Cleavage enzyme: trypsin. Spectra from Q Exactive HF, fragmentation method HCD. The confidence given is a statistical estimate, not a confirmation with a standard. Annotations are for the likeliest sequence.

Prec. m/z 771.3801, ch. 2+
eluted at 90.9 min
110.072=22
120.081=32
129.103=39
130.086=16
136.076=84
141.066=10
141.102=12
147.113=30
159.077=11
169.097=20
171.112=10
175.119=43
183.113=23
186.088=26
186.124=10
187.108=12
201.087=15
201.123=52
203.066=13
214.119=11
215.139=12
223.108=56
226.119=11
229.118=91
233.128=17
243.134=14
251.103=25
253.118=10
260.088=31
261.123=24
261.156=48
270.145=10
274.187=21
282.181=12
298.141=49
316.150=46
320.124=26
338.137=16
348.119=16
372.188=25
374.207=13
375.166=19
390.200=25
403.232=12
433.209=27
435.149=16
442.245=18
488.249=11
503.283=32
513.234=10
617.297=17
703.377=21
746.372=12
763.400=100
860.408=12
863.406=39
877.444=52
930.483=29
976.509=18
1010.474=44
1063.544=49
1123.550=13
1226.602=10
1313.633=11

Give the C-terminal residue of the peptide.
Lysine [K].

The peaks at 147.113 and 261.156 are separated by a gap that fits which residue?
With a residue mass of 114.043, asparagine (N) matches the gap of 114.043.

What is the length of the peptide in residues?
13 residues long.

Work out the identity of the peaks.
y_1 +K = 147.113 | y_2 +N = 261.156 | y_3 +E = 390.200 | y_4 +L = 503.283 | y_6 +PY = 763.400 | y_7 +N = 877.444 | y_8 +V = 976.509 | y_9 +S = 1063.544 | y_10 +Y = 1226.602 | y_11 +S = 1313.633 | b_2 +LD = 229.118 | b_3 +S = 316.150 | y_1-H2O = 129.103 | y_1-NH3 = 130.086 | y_3-H2O = 372.188 | y_6-NH3 = 746.372 | y_7-NH3 = 860.408 | b_3-H2O = 298.141 | a_2 = 201.123 | SV-H2O internal = 169.097 | VN-CO internal = 186.124 | SV internal = 187.108 | DS internal = 203.066 | VN internal = 214.119 | LE-CO internal = 215.139 | SY-CO internal = 223.108 | PY-CO internal = 233.128 | LE internal = 243.134 | SY internal = 251.103 | PY internal = 261.123 | SYS-H2O internal = 320.124 | SYS internal = 338.137 | PYL internal = 374.207 | NPY internal = 375.166 | NPYL internal = 488.249 | PYLEN internal = 617.297 | immonium Y = 136.076

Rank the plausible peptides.
LDSYSVNPYLENK (secure, 99%)

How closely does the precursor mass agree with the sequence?
That is an error of +3.1 ppm, since the calculated m/z is 771.3777.

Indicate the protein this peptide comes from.
PLCXc domain-containing protein (CELE_F38E9.1, Q20177, Caenorhabditis elegans), residues 326 to 338.

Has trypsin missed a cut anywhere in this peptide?
Zero missed sites.

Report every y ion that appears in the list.
y1, y2, y3, y4, y6, y7, y8, y9, y10 and y11.